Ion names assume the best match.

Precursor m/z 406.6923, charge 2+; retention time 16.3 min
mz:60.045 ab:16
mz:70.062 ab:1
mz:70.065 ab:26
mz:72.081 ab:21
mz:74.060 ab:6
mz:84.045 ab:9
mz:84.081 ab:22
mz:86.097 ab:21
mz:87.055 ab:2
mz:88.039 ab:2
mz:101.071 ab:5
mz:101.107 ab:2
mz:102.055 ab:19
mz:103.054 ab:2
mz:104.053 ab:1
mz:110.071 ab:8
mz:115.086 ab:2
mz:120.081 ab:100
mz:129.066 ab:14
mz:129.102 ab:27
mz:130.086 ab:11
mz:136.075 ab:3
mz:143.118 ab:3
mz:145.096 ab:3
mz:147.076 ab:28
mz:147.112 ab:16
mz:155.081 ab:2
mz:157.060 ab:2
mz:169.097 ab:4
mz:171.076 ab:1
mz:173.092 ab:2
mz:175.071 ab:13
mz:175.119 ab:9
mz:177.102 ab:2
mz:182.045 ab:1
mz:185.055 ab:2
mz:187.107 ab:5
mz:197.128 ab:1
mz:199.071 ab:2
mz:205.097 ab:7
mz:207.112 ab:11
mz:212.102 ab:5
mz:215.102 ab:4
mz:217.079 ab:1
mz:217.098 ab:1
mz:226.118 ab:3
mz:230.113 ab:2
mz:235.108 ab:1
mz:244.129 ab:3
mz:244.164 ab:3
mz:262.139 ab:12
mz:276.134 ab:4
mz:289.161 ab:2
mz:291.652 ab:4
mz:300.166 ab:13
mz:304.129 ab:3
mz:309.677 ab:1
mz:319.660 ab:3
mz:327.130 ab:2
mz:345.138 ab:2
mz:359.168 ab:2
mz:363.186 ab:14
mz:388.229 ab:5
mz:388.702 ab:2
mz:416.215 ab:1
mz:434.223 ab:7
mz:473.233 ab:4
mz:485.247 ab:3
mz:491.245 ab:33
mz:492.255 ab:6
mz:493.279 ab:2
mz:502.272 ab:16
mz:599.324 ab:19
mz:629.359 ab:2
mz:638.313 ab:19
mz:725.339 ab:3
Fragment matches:
147.11,y1 +K
262.14,y2 +D
363.19,y3 +T
434.22,y4 +A
491.25,y5 +G
638.31,y6 +F
319.66,y6 2+
725.34,y7 +S
175.07,b2 +SS
129.10,y1-H2O
130.09,y1-NH3
244.13,y2-H2O
416.22,y4-H2O
473.23,y5-H2O
157.06,b2-H2O
304.13,b3-H2O
60.05,a1
147.08,a2
101.07,internal GA-CO
129.07,internal GA
145.10,internal AT-CO
155.08,internal AT-H2O
173.09,internal AT
177.10,internal FG-CO
199.07,internal TD-H2O
205.10,internal FG
207.11,internal SF-CO
212.10,internal GAT-H2O
217.08,internal TD
217.10,internal SF-H2O
230.11,internal GAT
235.11,internal SF
276.13,internal FGA
345.14,internal GATD
74.06,imm(T)
84.08,imm(K-NH3)
88.04,imm(D)
101.11,imm(K)
120.08,imm(F)
Peptide: SSFGATDK
Est. probability: 0.99
Chemical formula: C34H53N9O14
Monoisotopic mass: 811.3712 Da
Error: -1.4 ppm
Intensity explained: 64%
Backbone bonds with an ion: 7 of 7
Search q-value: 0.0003
Protein: Uncharacterized protein (MEDL_52013, A0A8S3U1C7)
Species: Mytilus edulis
Residues whose order the peaks leave open: none

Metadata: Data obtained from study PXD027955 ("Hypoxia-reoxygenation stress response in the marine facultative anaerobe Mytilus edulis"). Organism(s): Mytilus edulis. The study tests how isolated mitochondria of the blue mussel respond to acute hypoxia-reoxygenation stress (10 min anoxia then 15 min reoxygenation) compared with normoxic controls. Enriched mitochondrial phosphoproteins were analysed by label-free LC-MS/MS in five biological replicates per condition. Experimental condition: material: digestive gland mitochondria; extract: phosphoprotein enrichment; treatment: hypoxia-reoxygenation (10 min anoxia, 15 min reoxygenation). Digest: trypsin. Acquisition instrument: Q Exactive.